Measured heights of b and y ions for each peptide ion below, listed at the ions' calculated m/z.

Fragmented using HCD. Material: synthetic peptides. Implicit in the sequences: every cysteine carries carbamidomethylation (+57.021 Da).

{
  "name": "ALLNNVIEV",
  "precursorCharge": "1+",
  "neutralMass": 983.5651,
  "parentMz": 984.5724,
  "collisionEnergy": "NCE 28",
  "msms": [
  {"mz": 625.37, "intensity": 1.000, "ion": "b6"},
  {"mz": 526.30, "intensity": 0.290, "ion": "b5"},
  {"mz": 738.45, "intensity": 0.220, "ion": "b7"},
  {"mz": 867.49, "intensity": 0.100, "ion": "b8"},
  {"mz": 298.21, "intensity": 0.090, "ion": "b3"},
  {"mz": 412.26, "intensity": 0.090, "ion": "b4"},
  {"mz": 185.13, "intensity": 0.070, "ion": "b2"},
  {"mz": 360.21, "intensity": 0.030, "ion": "y3"},
  {"mz": 573.32, "intensity": 0.020, "ion": "y5"},
  {"mz": 687.37, "intensity": 0.020, "ion": "y6"},
  {"mz": 800.45, "intensity": 0.010, "ion": "y7"}
]
}

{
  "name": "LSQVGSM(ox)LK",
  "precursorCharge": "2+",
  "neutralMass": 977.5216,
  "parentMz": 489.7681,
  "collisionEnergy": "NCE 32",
  "msms": [
  {"mz": 551.29, "intensity": 1.000, "ion": "y5"},
  {"mz": 650.35, "intensity": 0.630, "ion": "y6"},
  {"mz": 865.44, "intensity": 0.280, "ion": "y8"},
  {"mz": 201.12, "intensity": 0.160, "ion": "b2"},
  {"mz": 778.41, "intensity": 0.140, "ion": "y7"},
  {"mz": 329.18, "intensity": 0.120, "ion": "b3"},
  {"mz": 494.26, "intensity": 0.100, "ion": "y4"},
  {"mz": 147.11, "intensity": 0.070, "ion": "y1"},
  {"mz": 407.23, "intensity": 0.070, "ion": "y3"},
  {"mz": 260.20, "intensity": 0.060, "ion": "y2"},
  {"mz": 276.15, "intensity": 0.040, "ion": "y5²⁺"},
  {"mz": 428.25, "intensity": 0.030, "ion": "b4"},
  {"mz": 325.68, "intensity": 0.020, "ion": "y6²⁺"},
  {"mz": 389.71, "intensity": 0.020, "ion": "y7²⁺"},
  {"mz": 433.23, "intensity": 0.010, "ion": "y8²⁺"}
]
}

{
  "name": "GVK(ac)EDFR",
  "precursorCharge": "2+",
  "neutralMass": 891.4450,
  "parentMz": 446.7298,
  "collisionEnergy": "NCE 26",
  "msms": [
  {"mz": 736.36, "intensity": 1.000, "ion": "y5"},
  {"mz": 368.68, "intensity": 0.690, "ion": "y5²⁺"},
  {"mz": 566.26, "intensity": 0.650, "ion": "y4"},
  {"mz": 322.19, "intensity": 0.210, "ion": "y2"},
  {"mz": 437.21, "intensity": 0.210, "ion": "y3"},
  {"mz": 157.10, "intensity": 0.170, "ion": "b2"},
  {"mz": 327.20, "intensity": 0.150, "ion": "b3"},
  {"mz": 418.22, "intensity": 0.080, "ion": "y6²⁺"},
  {"mz": 175.12, "intensity": 0.040, "ion": "y1"},
  {"mz": 359.67, "intensity": 0.030, "ion": "b6²⁺"},
  {"mz": 718.34, "intensity": 0.020, "ion": "b6"}
]
}

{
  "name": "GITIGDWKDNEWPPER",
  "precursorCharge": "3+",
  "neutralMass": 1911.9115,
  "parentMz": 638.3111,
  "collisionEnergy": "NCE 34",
  "msms": [
  {"mz": 498.27, "intensity": 1.000, "ion": "y4"},
  {"mz": 175.12, "intensity": 0.360, "ion": "y1"},
  {"mz": 1042.46, "intensity": 0.260, "ion": "y8"},
  {"mz": 171.11, "intensity": 0.240, "ion": "b2"},
  {"mz": 401.21, "intensity": 0.220, "ion": "y3"},
  {"mz": 684.35, "intensity": 0.220, "ion": "y5"},
  {"mz": 272.16, "intensity": 0.190, "ion": "b3"},
  {"mz": 927.43, "intensity": 0.140, "ion": "y7"},
  {"mz": 764.84, "intensity": 0.130, "ion": "y12²⁺"},
  {"mz": 678.82, "intensity": 0.120, "ion": "y10²⁺"},
  {"mz": 1170.55, "intensity": 0.100, "ion": "y9"},
  {"mz": 249.64, "intensity": 0.090, "ion": "y4²⁺"},
  {"mz": 585.78, "intensity": 0.090, "ion": "y9²⁺"},
  {"mz": 821.39, "intensity": 0.080, "ion": "y13²⁺"},
  {"mz": 813.39, "intensity": 0.070, "ion": "y6"},
  {"mz": 871.91, "intensity": 0.070, "ion": "y14²⁺"},
  {"mz": 385.24, "intensity": 0.040, "ion": "b4"}
]
}